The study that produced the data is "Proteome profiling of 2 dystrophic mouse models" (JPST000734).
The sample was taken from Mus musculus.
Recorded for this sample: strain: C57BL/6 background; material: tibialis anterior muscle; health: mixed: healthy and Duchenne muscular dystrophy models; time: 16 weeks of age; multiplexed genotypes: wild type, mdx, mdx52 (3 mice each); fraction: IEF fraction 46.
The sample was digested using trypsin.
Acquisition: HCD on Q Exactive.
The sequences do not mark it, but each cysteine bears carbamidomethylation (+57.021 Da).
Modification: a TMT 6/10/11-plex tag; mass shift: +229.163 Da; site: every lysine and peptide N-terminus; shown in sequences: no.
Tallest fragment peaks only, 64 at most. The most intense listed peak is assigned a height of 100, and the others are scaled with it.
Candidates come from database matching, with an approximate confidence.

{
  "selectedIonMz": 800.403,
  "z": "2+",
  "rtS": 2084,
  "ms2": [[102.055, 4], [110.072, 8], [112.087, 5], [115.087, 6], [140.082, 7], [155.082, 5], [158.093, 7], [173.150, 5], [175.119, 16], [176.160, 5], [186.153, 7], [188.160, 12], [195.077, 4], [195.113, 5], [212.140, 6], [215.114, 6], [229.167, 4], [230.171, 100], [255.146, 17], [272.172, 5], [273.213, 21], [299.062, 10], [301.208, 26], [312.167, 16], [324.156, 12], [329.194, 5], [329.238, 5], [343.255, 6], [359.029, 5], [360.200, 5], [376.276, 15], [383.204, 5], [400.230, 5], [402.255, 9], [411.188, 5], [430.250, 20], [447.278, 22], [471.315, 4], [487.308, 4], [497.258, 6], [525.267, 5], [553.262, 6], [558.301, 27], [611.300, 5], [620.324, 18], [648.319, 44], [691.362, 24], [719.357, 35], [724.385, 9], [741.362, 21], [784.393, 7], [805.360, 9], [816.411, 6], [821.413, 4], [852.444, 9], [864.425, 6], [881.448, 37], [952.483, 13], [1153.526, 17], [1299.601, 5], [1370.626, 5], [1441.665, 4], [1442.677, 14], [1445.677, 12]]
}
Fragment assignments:
175.119 → y1 +R
272.172 → y2 +P
329.194 → y3 +G
400.230 → y4 +A
558.301 → y6 +SA
784.393 → y8 +PE
881.448 → y9 +P
952.483 → y10 +A
1299.601 → y12 +EW[Dioxidation]
301.208 → b1 +A
430.250 → b2 +E
648.319 → b3 +W[Dioxidation]
719.357 → b4 +A
816.411 → b5 +P
158.093 → y1-NH3
255.146 → y2-NH3
312.167 → y3-NH3
383.204 → y4-NH3
864.425 → y9-NH3
1153.526 → y11-NH3
273.213 → a1
402.255 → a2
620.324 → a3
691.362 → a4
155.082 → internal-GP
195.113 → internal-PP
324.156 → internal-PPE
411.188 → internal-PPES
553.262 → internal-PPESAA
102.055 → immonium E
112.087 → immonium R-NH3
230.171 → intact tag
Sequence: AEW[Dioxidation]APPESAAGPR - 0.90
PTMs: dioxidation on W3; Formula: C67[13C]4H107N18[15N]O23; Theoretical neutral mass: 1598.7892 Da; Share of listed intensity explained: 68%; Bonds covered: 10 of 12; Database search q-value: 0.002; Protein: Xaa-Arg dipeptidase (Pm20d2, A3KG59); Protein's organism: Mus musculus; Residues the ladder does not order: P6-E7, S8-A9